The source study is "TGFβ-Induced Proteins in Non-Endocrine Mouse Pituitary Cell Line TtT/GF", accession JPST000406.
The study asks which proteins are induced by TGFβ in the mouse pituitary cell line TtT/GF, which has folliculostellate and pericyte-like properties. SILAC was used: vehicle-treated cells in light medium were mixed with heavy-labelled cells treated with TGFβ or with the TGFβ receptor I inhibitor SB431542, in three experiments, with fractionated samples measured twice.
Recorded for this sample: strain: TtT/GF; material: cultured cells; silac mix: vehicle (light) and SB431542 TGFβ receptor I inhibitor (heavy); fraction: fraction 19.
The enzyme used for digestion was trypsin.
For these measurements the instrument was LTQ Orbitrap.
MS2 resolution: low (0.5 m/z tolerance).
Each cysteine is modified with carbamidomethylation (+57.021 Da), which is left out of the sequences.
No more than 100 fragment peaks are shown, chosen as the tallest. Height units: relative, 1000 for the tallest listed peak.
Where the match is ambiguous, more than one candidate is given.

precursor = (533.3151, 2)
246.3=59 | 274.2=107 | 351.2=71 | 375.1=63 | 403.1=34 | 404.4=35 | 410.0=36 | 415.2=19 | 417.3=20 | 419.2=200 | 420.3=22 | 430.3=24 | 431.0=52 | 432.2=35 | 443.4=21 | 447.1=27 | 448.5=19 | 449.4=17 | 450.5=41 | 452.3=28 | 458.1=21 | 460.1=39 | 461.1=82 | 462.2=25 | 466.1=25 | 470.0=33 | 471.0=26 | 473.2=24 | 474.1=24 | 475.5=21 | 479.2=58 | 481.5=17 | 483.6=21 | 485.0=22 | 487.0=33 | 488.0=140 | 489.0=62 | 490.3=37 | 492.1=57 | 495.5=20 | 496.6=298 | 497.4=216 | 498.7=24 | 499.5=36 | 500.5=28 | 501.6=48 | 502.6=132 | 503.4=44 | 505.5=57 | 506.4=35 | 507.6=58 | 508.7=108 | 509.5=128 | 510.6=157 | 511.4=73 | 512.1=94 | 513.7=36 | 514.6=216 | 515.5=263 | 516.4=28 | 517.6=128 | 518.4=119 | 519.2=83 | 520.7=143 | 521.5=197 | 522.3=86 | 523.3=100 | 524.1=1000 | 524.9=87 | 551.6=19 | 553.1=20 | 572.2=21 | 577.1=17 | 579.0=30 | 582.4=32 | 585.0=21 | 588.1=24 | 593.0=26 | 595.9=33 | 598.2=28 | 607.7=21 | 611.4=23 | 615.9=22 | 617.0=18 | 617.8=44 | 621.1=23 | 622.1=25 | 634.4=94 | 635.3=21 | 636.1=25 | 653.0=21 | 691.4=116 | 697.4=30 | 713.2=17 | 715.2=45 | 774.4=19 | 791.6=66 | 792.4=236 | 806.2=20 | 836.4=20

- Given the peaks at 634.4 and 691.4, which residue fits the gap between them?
  The match is glycine (G): gap 57.0, residue mass 57.0.

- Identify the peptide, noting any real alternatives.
  CLTGLAVGLR(+6.02) (confidence 0.99)

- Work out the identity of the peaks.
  {"351.2": "y3", "521.5": "y5", "634.4": "y6", "691.4": "y7", "792.4": "y8", "274.2": "b2", "375.1": "b3", "598.2": "b6-H2O", "697.4": "b7-H2O", "524.1": "precursor-H2O(2+)", "522.3": "y5 13C", "635.3": "y6 13C"}

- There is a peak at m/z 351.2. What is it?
  m/z 351.2 = y3; the last 3 residues (GLR), charge 1+.